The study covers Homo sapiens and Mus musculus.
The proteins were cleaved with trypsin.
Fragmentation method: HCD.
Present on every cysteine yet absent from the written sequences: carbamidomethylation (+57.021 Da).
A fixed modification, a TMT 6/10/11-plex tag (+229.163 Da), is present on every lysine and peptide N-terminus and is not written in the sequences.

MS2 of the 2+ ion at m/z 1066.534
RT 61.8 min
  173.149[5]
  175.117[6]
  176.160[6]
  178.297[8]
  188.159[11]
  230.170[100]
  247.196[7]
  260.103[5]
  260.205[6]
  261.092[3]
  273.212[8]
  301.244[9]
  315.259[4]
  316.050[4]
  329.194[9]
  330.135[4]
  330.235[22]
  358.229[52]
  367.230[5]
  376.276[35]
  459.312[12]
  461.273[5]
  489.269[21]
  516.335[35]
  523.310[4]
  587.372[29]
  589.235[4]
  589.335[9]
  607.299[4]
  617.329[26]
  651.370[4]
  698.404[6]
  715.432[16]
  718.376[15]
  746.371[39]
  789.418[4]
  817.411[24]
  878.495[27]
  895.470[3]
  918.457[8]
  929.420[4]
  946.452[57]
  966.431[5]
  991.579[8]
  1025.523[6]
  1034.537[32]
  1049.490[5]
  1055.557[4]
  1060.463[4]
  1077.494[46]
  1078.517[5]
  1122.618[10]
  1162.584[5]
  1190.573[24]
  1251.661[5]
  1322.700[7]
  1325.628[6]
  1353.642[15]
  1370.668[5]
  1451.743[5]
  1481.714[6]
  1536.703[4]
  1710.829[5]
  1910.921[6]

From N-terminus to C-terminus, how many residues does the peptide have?
It has 14 residues.

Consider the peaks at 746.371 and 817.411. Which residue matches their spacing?
The interval measures 71.040 and matches alanine (A), residue mass 71.037.

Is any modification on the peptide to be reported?
Yes, it is modified: oxidation on M13.

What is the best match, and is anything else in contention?
QMQEAEMIYQAGM(ox)K 99%

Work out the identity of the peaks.
376.276 is y(1) | 523.310 is y(2) | 651.370 is y(4) | 358.229 is b(1) | 489.269 is b(2) | 617.329 is b(3) | 746.371 is b(4) | 817.411 is b(5) | 946.452 is b(6) | 1077.494 is b(7) | 1190.573 is b(8) | 1353.642 is b(9) | 459.312 is y(2)-CH4SO | 516.335 is y(3)-CH4SO | 587.372 is y(4)-CH4SO | 715.432 is y(5)-CH4SO | 878.495 is y(6)-CH4SO | 991.579 is y(7)-CH4SO | 1122.618 is y(8)-CH4SO | 1251.661 is y(9)-CH4SO | 1322.700 is y(10)-CH4SO | 1451.743 is y(11)-CH4SO | 929.420 is b(6)-NH3 | 1060.463 is b(7)-NH3 | 330.235 is a(1) | 461.273 is a(2) | 589.335 is a(3) | 718.376 is a(4) | 789.418 is a(5) | 918.457 is a(6) | 1049.490 is a(7) | 1162.584 is a(8) | 1034.537 is p-CH4SO(2+) | 261.092 is internal EM | 230.170 is whole tag

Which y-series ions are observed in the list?
y1, y2 and y4.

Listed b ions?
b1, b2, b3, b4, b5, b6, b7, b8 and b9.

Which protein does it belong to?
Protein sel-1 homolog 1 (Sel1l, Q9Z2G6, Mus musculus), residues 175 to 188.

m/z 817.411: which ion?
m/z 817.411 is identified as b(5), representing the first 5 residues (QMQEA), charge 1+.